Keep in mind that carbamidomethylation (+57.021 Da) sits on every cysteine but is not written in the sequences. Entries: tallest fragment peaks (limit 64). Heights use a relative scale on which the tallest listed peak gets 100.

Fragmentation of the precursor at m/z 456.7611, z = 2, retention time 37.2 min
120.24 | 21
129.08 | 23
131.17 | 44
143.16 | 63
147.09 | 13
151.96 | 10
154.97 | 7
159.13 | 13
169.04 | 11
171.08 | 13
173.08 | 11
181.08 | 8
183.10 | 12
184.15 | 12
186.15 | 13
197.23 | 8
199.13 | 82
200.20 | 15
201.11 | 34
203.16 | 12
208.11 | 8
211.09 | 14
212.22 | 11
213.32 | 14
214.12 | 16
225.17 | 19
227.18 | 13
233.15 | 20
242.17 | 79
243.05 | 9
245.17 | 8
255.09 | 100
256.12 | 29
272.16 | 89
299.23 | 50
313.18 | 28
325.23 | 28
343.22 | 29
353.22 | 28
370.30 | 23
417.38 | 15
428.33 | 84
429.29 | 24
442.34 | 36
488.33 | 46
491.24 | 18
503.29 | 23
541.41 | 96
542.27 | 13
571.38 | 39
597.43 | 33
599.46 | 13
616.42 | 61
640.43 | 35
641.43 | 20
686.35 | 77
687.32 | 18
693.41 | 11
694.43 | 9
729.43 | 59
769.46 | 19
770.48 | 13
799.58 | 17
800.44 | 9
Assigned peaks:
ion	m/z
a2	199.13
b2	227.18
y2	272.16
y3-18	325.23
y3	343.22
y4	442.34
y5	571.38
y6	686.35
y6 M+1	687.32
y7	799.58
y7 M+1	800.44
Sequence: LLDEVAPR
P(correct): 0.99
Close rivals: none close
Elemental formula: C40H69N11O13; Calculated monoisotopic mass: 911.5076 Da; Precursor error: +0.0 ppm; Share of listed intensity explained: 24%; Cleavages seen: 6 of 7; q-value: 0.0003; Organism: Mycolicibacterium smegmatis

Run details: Derived from Mycolicibacterium smegmatis. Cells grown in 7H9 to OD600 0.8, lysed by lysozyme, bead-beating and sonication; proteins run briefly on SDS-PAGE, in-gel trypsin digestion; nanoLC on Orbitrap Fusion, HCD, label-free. Conditions of this sample: material: whole cells; medium: Middlebrook 7H9; time: mid-exponential phase (OD600 0.8); genotype: wild type. The digesting enzyme was trypsin. Instrument of acquisition: Orbitrap Fusion. MS2 resolution: low (0.5 m/z tolerance).